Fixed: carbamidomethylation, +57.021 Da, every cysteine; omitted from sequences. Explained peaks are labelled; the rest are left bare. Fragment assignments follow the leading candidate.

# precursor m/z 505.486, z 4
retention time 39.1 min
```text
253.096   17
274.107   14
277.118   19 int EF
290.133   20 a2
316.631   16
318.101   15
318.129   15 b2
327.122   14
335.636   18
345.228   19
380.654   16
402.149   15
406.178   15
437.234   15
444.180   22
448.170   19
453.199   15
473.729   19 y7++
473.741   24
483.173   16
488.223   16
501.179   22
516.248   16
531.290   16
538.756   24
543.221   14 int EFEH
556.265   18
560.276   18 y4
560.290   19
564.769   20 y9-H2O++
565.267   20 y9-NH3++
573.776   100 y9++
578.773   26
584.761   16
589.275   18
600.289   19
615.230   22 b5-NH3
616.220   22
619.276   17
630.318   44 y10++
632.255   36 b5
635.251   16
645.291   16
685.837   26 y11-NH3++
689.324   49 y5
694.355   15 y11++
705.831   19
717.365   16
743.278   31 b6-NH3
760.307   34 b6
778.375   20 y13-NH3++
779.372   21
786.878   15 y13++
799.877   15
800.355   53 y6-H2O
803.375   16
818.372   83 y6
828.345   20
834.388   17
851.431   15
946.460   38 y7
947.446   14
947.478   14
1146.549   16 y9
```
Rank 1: WMEANQLAEKEEFEHK (confidence 99%)
Mods: none
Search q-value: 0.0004

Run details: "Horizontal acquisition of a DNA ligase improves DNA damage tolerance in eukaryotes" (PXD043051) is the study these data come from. The material is from Adineta vaga. Recorded for this sample: material: whole animal soluble protein extract. The proteins were cleaved with trypsin. Mass spectrometer: timsTOF Pro.